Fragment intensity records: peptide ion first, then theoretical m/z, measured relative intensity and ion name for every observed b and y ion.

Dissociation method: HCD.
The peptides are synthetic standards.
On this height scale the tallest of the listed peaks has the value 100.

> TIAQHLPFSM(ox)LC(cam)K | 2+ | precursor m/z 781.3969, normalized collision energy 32
147.1128 [11] y1
215.1390 [49] b2
286.1761 [14] b3
307.1435 [38] y2
414.2347 [7] b4
420.2275 [11] y3
551.2936 [45] b5
567.2629 [5] y4
571.7868 [2] b10^2
574.7832 [8] y9^2
654.2949 [11] y5
664.3777 [51] b6
674.3311 [7] y11^2
801.3633 [5] y6
898.4161 [100] y7
908.4988 [2] b8
995.5309 [2] b9
1011.5002 [23] y8
1142.5663 [2] b10
1148.5591 [17] y9
1255.6504 [2] b11
1347.6548 [2] y11

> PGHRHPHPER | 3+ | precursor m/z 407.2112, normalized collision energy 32
155.0815 [8] b2
175.1190 [27] y1
201.1108 [3] y3^2
269.6403 [17] y4^2
293.1539 [7] b5^2
304.1616 [2] y2
318.1666 [24] y5^2
341.6802 [5] b6^2
386.6961 [2] y6^2
401.2143 [100] y3
410.2097 [10] b7^2
448.2415 [17] b4
464.7466 [7] y7^2
523.2574 [2] b9^2
533.2761 [14] y8^2
538.2732 [12] y4
561.7868 [37] y9^2
585.3004 [31] b5
635.3260 [12] y5
772.3849 [2] y6

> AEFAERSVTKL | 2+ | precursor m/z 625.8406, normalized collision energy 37
132.1019 [7] y1
201.0870 [100] b2
260.1969 [54] y2
348.1554 [24] b3
361.2445 [14] y3
419.1925 [5] b4
452.2665 [1] y8^2
460.3130 [1] y4
496.2458 [1] b9^2
525.8007 [16] y9^2
547.3450 [3] y5
548.2351 [3] b5
560.2933 [3] b10^2
590.3220 [7] y10^2
703.4461 [15] y6
704.3362 [16] b6
832.4887 [26] y7
890.4366 [48] b8
903.5258 [59] y8
991.4843 [59] b9
1050.5942 [77] y9
1119.5793 [11] b10
1179.6368 [5] y10

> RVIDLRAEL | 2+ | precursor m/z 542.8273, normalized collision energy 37
132.1019 [5] y1
256.1768 [3] b2
261.1445 [1] y2
332.1816 [1] y3
369.2609 [6] b3
377.2401 [14] b6^2
412.7587 [3] b7^2
477.2800 [9] b8^2
484.2878 [100] b4
488.2827 [38] y4
597.3719 [9] b5
601.3668 [89] y5
716.3937 [11] y6
829.4778 [13] y7
928.5462 [11] y8

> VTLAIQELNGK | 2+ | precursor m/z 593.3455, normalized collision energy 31
147.1128 [10] y1
201.1234 [44] b2
204.1343 [13] y2
314.2074 [14] b3
318.1772 [30] y3
385.2445 [27] b4
401.2269 [16] y7^2
431.2613 [23] y4
436.7455 [1] y8^2
493.2875 [6] y9^2
498.3286 [2] b5
543.8113 [1] y10^2
560.3038 [35] y5
688.3624 [58] y6
801.4465 [80] y7
872.4836 [100] y8
985.5677 [66] y9
1086.6154 [18] y10